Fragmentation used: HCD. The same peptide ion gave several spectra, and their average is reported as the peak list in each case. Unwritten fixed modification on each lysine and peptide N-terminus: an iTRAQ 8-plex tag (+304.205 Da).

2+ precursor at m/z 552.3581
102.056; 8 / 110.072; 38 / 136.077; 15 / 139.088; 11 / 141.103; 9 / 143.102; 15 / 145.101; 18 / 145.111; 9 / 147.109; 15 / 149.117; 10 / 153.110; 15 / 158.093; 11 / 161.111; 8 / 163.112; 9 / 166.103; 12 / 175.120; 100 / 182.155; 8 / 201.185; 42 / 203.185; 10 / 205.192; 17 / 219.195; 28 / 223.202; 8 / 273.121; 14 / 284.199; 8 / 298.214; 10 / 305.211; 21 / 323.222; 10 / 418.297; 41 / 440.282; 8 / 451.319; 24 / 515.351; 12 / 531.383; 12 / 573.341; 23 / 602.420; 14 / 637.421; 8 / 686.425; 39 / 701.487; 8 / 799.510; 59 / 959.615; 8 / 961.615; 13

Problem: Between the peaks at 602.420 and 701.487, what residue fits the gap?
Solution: The gap equals 99.067 and corresponds to valine (V), which has a residue mass of 99.068.

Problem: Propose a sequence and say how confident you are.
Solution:
1. IIAVIDR: near certain, 99%

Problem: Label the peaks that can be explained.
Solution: 158.093 = y1-NH3, 175.120 = y1, 273.121 = y2-NH3, 284.199 = internal IAV, 305.211 = cleaved tag, 418.297 = b1, 531.383 = b2, 573.341 = y5, 602.420 = b3, 686.425 = y6, 701.487 = b4

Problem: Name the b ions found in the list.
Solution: b1, b2, b3 and b4.